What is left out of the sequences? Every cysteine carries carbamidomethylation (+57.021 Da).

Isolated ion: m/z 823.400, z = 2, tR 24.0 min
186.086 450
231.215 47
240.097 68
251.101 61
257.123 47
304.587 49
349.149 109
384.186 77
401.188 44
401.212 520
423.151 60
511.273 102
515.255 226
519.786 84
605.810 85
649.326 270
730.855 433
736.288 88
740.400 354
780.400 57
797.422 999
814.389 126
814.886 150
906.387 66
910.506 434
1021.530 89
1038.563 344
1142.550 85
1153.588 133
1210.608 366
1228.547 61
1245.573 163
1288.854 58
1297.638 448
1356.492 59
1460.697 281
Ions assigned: y_7 = 797.422, y_3 = 401.212, b_2 = 186.086, y_12 = 1297.638, y_8 = 910.506, y_13^2 = 730.855, y_11 = 1210.608, y_6 = 740.400, y_9 = 1038.563, y_13 = 1460.697, y_12^2 = 649.326, y_4 = 515.255, b_12 = 1245.573, precursor-17^2 = 814.886, y_10 = 1153.588, precursor-18^2 = 814.389, b_3 = 349.149, y_9-17^2 = 511.273, y_9-17 = 1021.530, b_7 = 736.288, y_11^2 = 605.810, y_9^2 = 519.786, y_3-17 = 384.186, b_9 = 906.387, b_12-17 = 1228.547, int YS = 251.101, int YSGD = 423.151, y_7-17 = 780.400
Peptide candidates:
1) GQYSGDQLGPKNPER, probability 0.99
Mods: none; Chemical formula: C69H108N22O25; Calculated monoisotopic mass: 1644.7856 Da; Intensity explained: 94%; Bonds covered: 10 of 14; Species: Chaetomium thermophilum; Observed mass: 1644.785 Da; Residues whose order the peaks leave open: G1-Q2, P10-K11, P13-R15

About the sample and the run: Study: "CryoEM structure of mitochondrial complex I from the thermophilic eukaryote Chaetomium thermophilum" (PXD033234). organism=Thermochaetoides thermophila. Purified complex I reduced with TCEP, alkylated with IAA, digested on S-Trap, C18 desalted; nanoLC on 50 cm C18 column, 45 min gradient, Orbitrap Fusion Lumos data-dependent HCD. Sample conditions: material: purified mitochondrial complex I. Proteolysis: trypsin. Peptides were fragmented with HCD and the spectra were recorded on Orbitrap Fusion Lumos.